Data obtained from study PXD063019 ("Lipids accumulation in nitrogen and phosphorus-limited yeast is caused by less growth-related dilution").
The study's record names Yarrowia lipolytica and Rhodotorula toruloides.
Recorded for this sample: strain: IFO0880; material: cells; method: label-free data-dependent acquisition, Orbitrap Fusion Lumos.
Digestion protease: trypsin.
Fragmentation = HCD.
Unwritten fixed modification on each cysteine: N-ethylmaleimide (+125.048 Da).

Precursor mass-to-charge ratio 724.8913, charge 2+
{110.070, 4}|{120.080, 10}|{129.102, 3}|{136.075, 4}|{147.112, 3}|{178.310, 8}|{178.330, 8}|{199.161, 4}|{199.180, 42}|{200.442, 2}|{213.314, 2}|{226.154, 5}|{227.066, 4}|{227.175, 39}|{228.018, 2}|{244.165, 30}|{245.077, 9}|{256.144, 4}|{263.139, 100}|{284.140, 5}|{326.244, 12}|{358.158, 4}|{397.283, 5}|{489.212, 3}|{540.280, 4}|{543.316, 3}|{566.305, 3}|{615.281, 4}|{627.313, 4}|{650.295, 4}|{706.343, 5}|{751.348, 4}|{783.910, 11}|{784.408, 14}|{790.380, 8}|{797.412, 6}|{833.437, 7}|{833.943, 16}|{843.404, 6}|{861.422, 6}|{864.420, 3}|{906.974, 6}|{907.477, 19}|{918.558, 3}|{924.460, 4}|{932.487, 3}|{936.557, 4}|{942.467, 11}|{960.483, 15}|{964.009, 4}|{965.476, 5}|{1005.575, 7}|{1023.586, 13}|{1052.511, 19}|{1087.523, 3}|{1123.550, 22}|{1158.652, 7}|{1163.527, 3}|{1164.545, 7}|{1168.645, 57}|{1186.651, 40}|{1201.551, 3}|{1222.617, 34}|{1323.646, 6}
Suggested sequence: IIVASTLTHSYPF
Assignment confidence: 0.99
Other candidates: nothing close
Modified residues: none; Formula: C69H105N15O19; Explained intensity: 62%; Cleavages seen: 10 of 12; Neutral mass: 1447.768 Da; Residues the ladder does not order: P12-F13
Peak annotations:
263.139  y2
1168.645  b11-H2O
199.180  a2
1186.651  b11
227.175  b2
1222.617  y11
1123.550  y10
1052.511  y9
1023.586  b10
326.244  b3
120.080  immonium F
1005.575  b10-H2O
1158.652  a11
965.476  y8
397.283  b4
751.348  y6
136.075  immonium Y
650.295  y5
110.070  immonium H
936.557  b9
864.420  y7
489.212  int THSY
918.558  b9-H2O